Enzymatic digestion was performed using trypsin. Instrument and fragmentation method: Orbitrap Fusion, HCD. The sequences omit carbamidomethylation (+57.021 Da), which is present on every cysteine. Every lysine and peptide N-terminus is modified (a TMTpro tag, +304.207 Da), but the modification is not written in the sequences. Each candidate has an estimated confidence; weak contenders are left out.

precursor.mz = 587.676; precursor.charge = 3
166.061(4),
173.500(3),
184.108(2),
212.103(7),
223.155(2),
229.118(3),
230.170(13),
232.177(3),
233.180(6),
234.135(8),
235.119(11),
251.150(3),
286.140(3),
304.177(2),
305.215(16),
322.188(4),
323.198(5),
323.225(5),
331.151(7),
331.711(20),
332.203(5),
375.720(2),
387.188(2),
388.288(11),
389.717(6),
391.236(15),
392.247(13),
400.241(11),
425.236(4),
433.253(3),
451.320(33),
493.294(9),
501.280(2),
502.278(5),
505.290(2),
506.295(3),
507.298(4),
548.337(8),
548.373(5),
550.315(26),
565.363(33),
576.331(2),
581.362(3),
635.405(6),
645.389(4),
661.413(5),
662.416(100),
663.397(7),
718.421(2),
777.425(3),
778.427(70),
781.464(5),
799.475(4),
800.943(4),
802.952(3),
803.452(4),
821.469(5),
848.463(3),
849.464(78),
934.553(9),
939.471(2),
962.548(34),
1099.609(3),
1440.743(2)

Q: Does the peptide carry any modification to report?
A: No reportable modification.

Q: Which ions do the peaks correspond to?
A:
y1 +K 451.320
y2 +N 565.363
y3 +P 662.416
y3++ 331.711
y4 +H 799.475
y4++ 400.241
b1 +S 392.247
b2 +T 493.294
b3 +G 550.315
b4 +I 663.397
b5 +D 778.427
b6 +A 849.464
b7 +I 962.548
b8 +H 1099.609
y2-NH3 548.337
y3-NH3++ 323.198
y4-H2O 781.464
b4-H2O 645.389
a4 635.405
a6 821.469
a7 934.553
int PN-CO 184.108
int PN 212.103
int IH-CO 223.155
int ID 229.118
int HP 235.119
int IH 251.150
int GID 286.140
int AIH 322.188
int TGID 387.188
tag ion 305.215

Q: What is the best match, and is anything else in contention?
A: STGIDAIHPNK, very high, 99%

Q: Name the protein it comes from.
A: Complement factor H (Cfh, Q91YB6), residues 757 to 767.

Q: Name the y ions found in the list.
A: y1, y2, y3 and y4.

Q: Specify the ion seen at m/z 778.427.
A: Identity of m/z 778.427: b5 - the first 5 residues (STGID), charge 1+.